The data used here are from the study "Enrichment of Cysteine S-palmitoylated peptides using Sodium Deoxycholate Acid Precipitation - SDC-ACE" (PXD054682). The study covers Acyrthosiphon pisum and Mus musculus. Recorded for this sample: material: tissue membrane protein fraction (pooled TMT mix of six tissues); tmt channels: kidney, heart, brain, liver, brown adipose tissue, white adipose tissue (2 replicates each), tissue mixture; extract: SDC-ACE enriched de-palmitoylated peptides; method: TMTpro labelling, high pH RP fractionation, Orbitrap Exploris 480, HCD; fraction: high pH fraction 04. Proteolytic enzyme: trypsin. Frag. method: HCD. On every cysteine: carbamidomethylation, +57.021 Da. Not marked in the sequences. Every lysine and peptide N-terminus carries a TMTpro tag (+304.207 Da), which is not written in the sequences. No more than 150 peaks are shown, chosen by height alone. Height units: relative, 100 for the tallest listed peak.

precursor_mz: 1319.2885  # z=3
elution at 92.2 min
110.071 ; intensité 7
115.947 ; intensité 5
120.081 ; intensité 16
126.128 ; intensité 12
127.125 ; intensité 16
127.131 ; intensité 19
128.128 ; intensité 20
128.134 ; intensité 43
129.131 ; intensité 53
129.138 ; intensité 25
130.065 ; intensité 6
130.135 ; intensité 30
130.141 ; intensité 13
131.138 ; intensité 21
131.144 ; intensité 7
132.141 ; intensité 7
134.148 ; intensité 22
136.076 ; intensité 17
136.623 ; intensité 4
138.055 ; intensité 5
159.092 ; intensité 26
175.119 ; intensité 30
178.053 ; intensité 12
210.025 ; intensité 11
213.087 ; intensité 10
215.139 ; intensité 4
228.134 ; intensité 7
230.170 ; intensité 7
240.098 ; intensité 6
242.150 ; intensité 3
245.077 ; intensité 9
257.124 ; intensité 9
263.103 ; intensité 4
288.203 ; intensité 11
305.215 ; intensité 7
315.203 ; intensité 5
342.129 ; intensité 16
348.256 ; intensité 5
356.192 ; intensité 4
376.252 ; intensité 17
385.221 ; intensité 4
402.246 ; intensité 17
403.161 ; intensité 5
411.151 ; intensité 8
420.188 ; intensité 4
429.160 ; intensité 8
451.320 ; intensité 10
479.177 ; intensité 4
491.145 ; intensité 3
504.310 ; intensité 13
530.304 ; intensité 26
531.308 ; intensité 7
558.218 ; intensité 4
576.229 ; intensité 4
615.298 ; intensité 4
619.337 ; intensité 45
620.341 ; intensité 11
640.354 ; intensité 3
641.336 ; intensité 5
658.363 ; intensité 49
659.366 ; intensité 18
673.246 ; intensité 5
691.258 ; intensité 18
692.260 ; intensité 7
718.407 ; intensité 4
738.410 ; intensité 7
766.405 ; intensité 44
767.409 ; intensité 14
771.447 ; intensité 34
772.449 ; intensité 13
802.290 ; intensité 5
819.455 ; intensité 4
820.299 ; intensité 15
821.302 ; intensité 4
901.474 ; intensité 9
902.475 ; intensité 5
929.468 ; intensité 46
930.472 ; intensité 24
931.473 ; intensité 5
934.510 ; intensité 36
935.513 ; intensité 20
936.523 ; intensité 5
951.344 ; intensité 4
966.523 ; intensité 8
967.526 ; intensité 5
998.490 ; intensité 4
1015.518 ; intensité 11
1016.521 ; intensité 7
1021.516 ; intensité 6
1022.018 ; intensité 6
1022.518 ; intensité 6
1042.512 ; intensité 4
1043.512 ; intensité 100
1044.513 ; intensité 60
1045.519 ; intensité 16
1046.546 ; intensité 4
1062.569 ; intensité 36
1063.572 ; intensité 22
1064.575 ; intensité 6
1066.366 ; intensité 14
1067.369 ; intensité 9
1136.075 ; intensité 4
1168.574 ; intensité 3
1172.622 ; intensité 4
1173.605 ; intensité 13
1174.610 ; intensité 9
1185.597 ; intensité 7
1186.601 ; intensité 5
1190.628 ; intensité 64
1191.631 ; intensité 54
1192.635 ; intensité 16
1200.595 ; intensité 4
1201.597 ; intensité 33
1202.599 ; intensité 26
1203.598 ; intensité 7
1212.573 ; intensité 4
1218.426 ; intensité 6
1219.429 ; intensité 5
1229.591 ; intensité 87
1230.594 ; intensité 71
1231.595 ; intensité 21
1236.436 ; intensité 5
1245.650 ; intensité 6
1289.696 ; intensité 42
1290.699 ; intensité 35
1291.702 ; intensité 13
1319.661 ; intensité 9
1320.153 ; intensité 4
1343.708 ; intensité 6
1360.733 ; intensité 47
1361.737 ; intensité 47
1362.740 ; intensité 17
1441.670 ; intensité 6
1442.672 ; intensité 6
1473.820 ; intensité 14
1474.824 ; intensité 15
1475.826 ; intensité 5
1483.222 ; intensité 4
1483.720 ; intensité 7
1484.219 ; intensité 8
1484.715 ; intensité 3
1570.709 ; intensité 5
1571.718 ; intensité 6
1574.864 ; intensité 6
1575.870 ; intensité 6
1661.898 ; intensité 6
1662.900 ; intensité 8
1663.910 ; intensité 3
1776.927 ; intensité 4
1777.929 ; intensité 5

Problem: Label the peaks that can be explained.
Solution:
  175.12 y1
  288.20 y2
  402.25 y3
  530.30 y4
  658.36 y5
  771.45 y6
  934.51 y7
  1062.57 y8
  1190.63 y9
  1289.70 y10
  1360.73 y11
  1473.82 y12
  1574.86 y13
  1661.90 y14
  1776.93 y15
  376.25 b1
  504.31 b2
  619.34 b3
  766.41 b4
  929.47 b5
  1043.51 b6
  1229.59 b7
  1441.67 b9
  1570.71 b10
  385.22 y3-NH3
  641.34 y5-NH3
  1173.61 y9-NH3
  1343.71 y11-NH3
  1212.57 b7-NH3
  348.26 a1
  738.41 a4
  901.47 a5
  1015.52 a6
  1201.60 a7
  213.09 int. PD
  215.14 int. TL
  228.13 int. VQ
  242.15 int. IQ
  245.08 int. DE
  257.12 int. QQ
  263.10 int. DF
  342.13 int. PDE
  356.19 int. VQQ
  420.19 int. QQY
  429.16 int. PDES
  479.18 int. DESF
  491.15 int. DEMD
  576.23 int. PDESF
  691.26 int. PDESFD
  120.08 F immonium
  136.08 Y immonium
  159.09 W immonium
  305.22 cleaved tag
  126.13 tag reporter
  127.13 tag reporter
  127.13 tag reporter
  128.13 tag reporter
  128.13 tag reporter
  129.13 tag reporter
  129.14 tag reporter
  130.14 tag reporter
  130.14 tag reporter
  131.14 tag reporter
  131.14 tag reporter
  132.14 tag reporter
  134.15 tag reporter
  531.31 y4 13C
  620.34 b3 13C
  659.37 y5 13C
  692.26 int. PDESFD 13C
  767.41 b4 13C
  772.45 y6 13C
  902.48 a5 13C
  930.47 b5 13C
  931.47 b5 13C2
  935.51 y7 13C
  936.52 y7 13C2
  1016.52 a6 13C
  1044.51 b6 13C
  1045.52 b6 13C2
  1063.57 y8 13C
  1064.58 y8 13C2
  1174.61 y9-NH3 13C
  1191.63 y9 13C
  1192.64 y9 13C2
  1202.60 a7 13C
  1203.60 a7 13C2
  1230.59 b7 13C
  1231.60 b7 13C2
  1290.70 y10 13C
  1291.70 y10 13C2
  1361.74 y11 13C
  1362.74 y11 13C2
  1442.67 b9 13C
  1474.82 y12 13C
  1475.83 y12 13C2
  1571.72 b10 13C
  1575.87 y13 13C
  1662.90 y14 13C
  1663.91 y14 13C2
  1777.93 y15 13C

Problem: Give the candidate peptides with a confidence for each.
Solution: AQDFYNWPDESFDEMDSTLAVQQYIQQNIR
Match confidence: secure, 99%
Also possible: n/a

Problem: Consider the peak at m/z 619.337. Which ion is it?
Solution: The annotation at m/z 619.337 is b3, which stands for the first 3 residues (AQD), charge 1+.

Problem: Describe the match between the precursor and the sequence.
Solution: A theoretical m/z of 1319.2850 puts the error at +2.7 ppm.

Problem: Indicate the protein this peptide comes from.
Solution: MOB-like protein phocein (Mob4, Q6PEB6, Mus musculus), residues 19 to 48.

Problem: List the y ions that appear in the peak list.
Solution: y1, y2, y3, y4, y5, y6, y7, y8, y9, y10, y11, y12, y13, y14 and y15.